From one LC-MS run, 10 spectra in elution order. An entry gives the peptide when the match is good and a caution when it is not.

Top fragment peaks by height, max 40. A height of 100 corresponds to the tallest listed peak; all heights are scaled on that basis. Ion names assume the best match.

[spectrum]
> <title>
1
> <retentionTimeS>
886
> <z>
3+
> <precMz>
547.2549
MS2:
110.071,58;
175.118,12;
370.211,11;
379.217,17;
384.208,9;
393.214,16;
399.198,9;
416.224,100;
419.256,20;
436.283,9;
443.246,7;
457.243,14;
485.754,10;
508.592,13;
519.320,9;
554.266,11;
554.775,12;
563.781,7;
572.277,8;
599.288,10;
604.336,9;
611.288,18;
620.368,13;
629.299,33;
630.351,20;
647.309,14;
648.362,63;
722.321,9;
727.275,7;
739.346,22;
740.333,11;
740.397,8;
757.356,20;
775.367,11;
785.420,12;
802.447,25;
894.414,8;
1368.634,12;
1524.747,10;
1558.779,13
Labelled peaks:
110.071 → H immonium
175.118 → y1
384.208 → b4-H2O 2+
393.214 → b4 2+
399.198 → y4-NH3
416.224 → y4
419.256 → b1
457.243 → b5 2+
485.754 → b6 2+
519.320 → a2
563.781 → b8-H3PO4 2+
572.277 → y6-H3PO4
620.368 → a3
629.299 → y7-H3PO4
630.351 → b3-H2O
648.362 → b3
727.275 → y7
757.356 → y8-H3PO4
785.420 → b4
894.414 → y9-H3PO4
Interpretation: (+304.21)-NQTHQGSS(+79.97)PGSR (prob. 0.95); or (+304.21)-NQTHQGS(+79.97)SPGSR (prob. 0.05)
Positional isomers that this scan does not fully resolve.
Precursor mass error: -0.4 ppm
From protein: Chromatin assembly factor 1 subunit B (Chaf1b, Q9D0N7)
Protein positions: 410-421
Neutral mass: 1638.743 Da

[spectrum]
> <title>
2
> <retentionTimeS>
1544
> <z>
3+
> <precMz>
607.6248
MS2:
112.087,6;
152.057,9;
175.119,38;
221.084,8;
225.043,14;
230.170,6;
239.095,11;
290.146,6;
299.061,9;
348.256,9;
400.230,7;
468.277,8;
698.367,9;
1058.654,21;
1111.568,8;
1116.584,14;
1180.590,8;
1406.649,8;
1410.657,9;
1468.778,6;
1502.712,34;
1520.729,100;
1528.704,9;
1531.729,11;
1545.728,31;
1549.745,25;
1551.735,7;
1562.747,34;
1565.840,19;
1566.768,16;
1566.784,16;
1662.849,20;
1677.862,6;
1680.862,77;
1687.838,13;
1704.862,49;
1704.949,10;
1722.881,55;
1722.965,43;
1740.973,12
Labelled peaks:
112.087 → R-NH3 immonium
175.119 → y1
290.146 → y2
468.277 → b1
698.367 → b3
1111.568 → b6
1180.590 → b7-H3PO4
1531.729 → b9
Interpretation: (+304.21)-YTEQERS(+79.97)PRDR (prob. 0.90)
Precursor mass error: -0.7 ppm
From protein: Pre-mRNA-splicing factor CWC22 homolog (Cwc22, Q8C5N3)
Protein positions: 32-42
Neutral mass: 1819.853 Da

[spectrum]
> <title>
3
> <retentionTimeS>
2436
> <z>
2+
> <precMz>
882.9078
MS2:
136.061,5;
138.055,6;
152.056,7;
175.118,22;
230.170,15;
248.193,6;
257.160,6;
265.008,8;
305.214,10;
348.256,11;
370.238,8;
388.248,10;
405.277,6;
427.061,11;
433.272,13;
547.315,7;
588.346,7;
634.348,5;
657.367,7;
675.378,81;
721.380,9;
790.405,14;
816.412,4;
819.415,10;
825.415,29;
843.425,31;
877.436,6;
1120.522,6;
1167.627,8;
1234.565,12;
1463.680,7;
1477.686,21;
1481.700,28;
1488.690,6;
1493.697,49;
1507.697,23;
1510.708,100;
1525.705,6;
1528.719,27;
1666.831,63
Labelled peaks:
175.118 → y1
257.160 → y2-NH3
305.214 → whole tag
405.277 → a1
433.272 → b1
547.315 → b2
588.346 → y6
634.348 → b3
657.367 → y7-H2O
675.378 → y7
721.380 → b4
790.405 → y8
877.436 → y9
1120.522 → y12-H3PO4
1234.565 → y13-H3PO4
Interpretation: (+304.21)-QNSSS(+79.97)SDSGGSIVR (prob. 0.60); or (+304.21)-QNSSSS(+79.97)DSGGSIVR (prob. 0.35)
Positional isomers that this scan does not fully resolve.
From protein: Epidermal growth factor receptor kinase substrate 8 (Eps8, Q08509)
Protein positions: 656-669
Neutral mass: 1763.801 Da

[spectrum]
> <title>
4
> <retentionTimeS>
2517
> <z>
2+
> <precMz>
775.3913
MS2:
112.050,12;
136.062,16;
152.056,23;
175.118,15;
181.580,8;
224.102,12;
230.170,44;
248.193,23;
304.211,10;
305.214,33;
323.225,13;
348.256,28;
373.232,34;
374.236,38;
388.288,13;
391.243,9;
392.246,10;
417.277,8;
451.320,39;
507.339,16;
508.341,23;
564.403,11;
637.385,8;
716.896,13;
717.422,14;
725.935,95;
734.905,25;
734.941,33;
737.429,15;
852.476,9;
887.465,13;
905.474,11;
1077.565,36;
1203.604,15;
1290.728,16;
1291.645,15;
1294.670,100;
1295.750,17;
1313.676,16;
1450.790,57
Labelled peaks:
305.214 → whole tag
451.320 → y1
508.341 → y2
637.385 → y3
852.476 → y5
Interpretation: (+304.21)-S(+79.97)PENTEGK(+304.21) (prob. 0.85); or none of these (prob. 0.15)
Precursor mass error: -0.1 ppm
From protein: High mobility group nucleosome-binding domain-containing protein 3 (Hmgn3, Q9DCB1)
Protein positions: 6-13
Neutral mass: 1548.768 Da

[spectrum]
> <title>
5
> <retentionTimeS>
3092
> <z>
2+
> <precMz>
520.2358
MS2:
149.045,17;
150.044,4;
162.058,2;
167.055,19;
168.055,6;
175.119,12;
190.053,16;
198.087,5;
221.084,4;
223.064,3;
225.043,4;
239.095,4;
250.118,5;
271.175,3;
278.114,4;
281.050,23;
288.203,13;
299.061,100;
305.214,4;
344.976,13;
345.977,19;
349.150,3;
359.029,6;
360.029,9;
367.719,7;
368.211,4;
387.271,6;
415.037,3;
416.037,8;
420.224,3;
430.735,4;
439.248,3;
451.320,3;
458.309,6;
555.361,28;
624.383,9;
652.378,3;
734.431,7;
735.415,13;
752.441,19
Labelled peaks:
162.058 → a1
175.119 → y1
190.053 → b1
271.175 → y2-NH3
288.203 → y2
387.271 → y3
458.309 → y4
555.361 → y5
624.383 → y6-H3PO4
752.441 → y7-H3PO4
Interpretation: (+42.01)-M(+15.99)QS(+79.97)PAVLR (prob. 0.99)
Precursor mass error: +0.1 ppm
From protein: HCLS1-binding protein 3 (Hs1bp3, Q3TC93)
Protein positions: 1-8
Neutral mass: 1038.457 Da

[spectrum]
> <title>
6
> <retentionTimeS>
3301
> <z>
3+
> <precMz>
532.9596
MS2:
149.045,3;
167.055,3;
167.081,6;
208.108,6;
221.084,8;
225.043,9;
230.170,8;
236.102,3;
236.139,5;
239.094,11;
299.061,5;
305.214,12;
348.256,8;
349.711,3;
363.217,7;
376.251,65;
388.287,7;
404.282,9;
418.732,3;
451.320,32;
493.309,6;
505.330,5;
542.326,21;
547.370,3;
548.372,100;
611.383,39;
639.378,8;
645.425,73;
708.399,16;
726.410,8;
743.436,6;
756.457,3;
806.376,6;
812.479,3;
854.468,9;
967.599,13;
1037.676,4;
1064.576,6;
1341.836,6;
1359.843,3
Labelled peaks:
305.214 → whole tag
348.256 → a1
376.251 → b1
451.320 → y1
542.326 → b3-H3PO4
548.372 → y2
639.378 → b4-H3PO4
645.425 → y3
726.410 → b5-H3PO4
756.457 → y4-NH3
806.376 → b5-H2O
854.468 → b6-H3PO4
Interpretation: (+304.21)-APS(+79.97)PSQPPK(+304.21) (prob. 0.98)
Precursor mass error: +0.0 ppm
From protein: Sister chromatid cohesion protein PDS5 homolog B (Pds5b, Q4VA53)
Protein positions: 1379-1387
Neutral mass: 1595.857 Da

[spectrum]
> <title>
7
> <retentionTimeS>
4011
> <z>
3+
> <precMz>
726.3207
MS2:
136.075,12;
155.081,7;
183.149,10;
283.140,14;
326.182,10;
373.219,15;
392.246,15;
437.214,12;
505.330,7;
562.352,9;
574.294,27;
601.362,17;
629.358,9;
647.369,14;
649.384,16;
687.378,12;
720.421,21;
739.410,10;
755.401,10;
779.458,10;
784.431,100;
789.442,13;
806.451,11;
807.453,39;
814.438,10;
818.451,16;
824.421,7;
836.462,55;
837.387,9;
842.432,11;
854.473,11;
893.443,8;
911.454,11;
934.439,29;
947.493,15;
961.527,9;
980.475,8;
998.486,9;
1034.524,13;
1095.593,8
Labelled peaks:
136.075 → Y immonium
392.246 → b1
574.294 → y6
647.369 → b4-H3PO4
687.378 → y7
784.431 → y8
947.493 → y9
1034.524 → y10
Interpretation: (+304.21)-SS(+79.97)SVGS(+79.97)SSSYPISSAGPR (prob. 0.15); or (+304.21)-SSS(+79.97)VGS(+79.97)SSSYPISSAGPR (prob. 0.15); or (+304.21)-SS(+79.97)SVGSS(+79.97)SSYPISSAGPR (prob. 0.10); or (+304.21)-SSS(+79.97)VGSS(+79.97)SSYPISSAGPR (prob. 0.10); or none of these (prob. 0.50)
Positional isomers that this scan does not fully resolve.
Neutral mass: 2175.940 Da

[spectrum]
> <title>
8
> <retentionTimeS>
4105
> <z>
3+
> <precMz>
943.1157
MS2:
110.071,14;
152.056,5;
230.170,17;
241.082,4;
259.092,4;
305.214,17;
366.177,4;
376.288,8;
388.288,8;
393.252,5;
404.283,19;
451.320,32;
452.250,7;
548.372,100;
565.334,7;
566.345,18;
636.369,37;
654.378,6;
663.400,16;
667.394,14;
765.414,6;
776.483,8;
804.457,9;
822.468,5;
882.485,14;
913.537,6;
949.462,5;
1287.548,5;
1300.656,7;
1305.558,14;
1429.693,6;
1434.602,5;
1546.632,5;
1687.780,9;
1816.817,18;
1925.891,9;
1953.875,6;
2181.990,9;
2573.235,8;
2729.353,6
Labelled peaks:
110.071 → H immonium
241.082 → internal EE-H2O
259.092 → internal EE
305.214 → whole tag
366.177 → internal HLD
376.288 → a1
404.283 → b1
451.320 → y1
548.372 → y2
636.369 → b3-H2O
654.378 → b3
663.400 → y3
776.483 → y4
804.457 → b5-H2O
822.468 → b5
913.537 → y5
1816.817 → b13-H3PO4
1953.875 → b14-H3PO4
2181.990 → b16-H3PO4
Interpretation: (+304.21)-VYSPAHT(+79.97)EEEEEEHLDPK(+304.21) (prob. 0.70); or (+304.21)-VYS(+79.97)PAHTEEEEEEHLDPK(+304.21) (prob. 0.25)
Positional isomers that this scan does not fully resolve.
From protein: AT-rich interactive domain-containing protein 1A (Arid1a, A2BH40)
Protein positions: 1754-1771
Neutral mass: 2826.325 Da

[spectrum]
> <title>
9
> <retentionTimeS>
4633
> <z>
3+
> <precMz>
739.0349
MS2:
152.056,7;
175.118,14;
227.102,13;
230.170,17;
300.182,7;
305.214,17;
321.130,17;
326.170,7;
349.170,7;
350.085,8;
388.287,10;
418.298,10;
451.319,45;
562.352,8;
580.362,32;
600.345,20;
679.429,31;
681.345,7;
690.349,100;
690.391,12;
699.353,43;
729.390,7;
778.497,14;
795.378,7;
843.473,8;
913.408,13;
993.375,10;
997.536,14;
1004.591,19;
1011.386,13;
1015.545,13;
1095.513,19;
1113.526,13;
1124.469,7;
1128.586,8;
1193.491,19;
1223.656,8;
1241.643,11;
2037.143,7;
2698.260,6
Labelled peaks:
305.214 → whole tag
326.170 → internal PEV
349.170 → b3-H3PO4 2+
451.319 → y1
562.352 → y2-H2O
580.362 → y2
679.429 → y3
778.497 → y4
913.408 → b5-H3PO4
993.375 → b5-H2O
1004.591 → y6
1011.386 → b5
1113.526 → b7-H3PO4
1124.469 → b6
1193.491 → b7-H2O
Interpretation: (+304.21)-RS(+79.97)S(+79.97)SELSPEVVEK(+304.21) (prob. 0.98)
Precursor mass error: -0.1 ppm
From protein: Serine/arginine repetitive matrix protein 2 (Srrm2, Q8BTI8)
Protein positions: 1337-1349
Neutral mass: 2214.083 Da

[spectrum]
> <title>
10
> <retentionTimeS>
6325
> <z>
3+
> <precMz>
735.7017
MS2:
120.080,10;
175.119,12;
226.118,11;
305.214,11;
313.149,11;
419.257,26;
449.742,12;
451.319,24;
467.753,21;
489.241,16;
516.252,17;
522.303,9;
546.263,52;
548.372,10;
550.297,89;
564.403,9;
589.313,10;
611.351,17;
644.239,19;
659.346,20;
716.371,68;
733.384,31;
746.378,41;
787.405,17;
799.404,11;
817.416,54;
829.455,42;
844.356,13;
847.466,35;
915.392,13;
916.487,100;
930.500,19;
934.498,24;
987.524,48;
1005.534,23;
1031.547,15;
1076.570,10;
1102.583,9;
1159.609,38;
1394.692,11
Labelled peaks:
175.119 → y1
305.214 → whole tag
419.257 → b1
489.241 → y5-H3PO4
522.303 → a2
546.263 → y6-H3PO4
550.297 → b2
644.239 → y6
659.346 → y7-H3PO4
716.371 → b4-H2O
746.378 → y8-H3PO4
817.416 → y9-H3PO4
829.455 → b5-H2O
844.356 → y8
847.466 → b5
915.392 → y9
916.487 → b6-H2O
930.500 → y10-H3PO4
934.498 → b6
987.524 → b7-H2O
1005.534 → b7
1031.547 → y11-H3PO4
1076.570 → b8
1102.583 → y12-H3PO4
1159.609 → b9-H2O
Interpretation: (+304.21)-NMPSLSAATLASLGGTSS(+79.97)R (prob. 0.45); or (+304.21)-NMPSLSAATLASLGGTS(+79.97)SR (prob. 0.35); or (+304.21)-NMPSLSAATLASLGGT(+79.97)SSR (prob. 0.20)
Positional isomers that this scan does not fully resolve.
From protein: Leucine-rich repeat flightless-interacting protein 1 (Lrrfip1, Q3UZ39)
Protein positions: 67-85
Neutral mass: 2204.083 Da

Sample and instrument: Derived from Mus musculus. Sample details: material: chondrocytes; extract: phosphopeptide enriched (Fe-NTA); fraction: 09. Digest: trypsin. These spectra were measured on Orbitrap Fusion Lumos.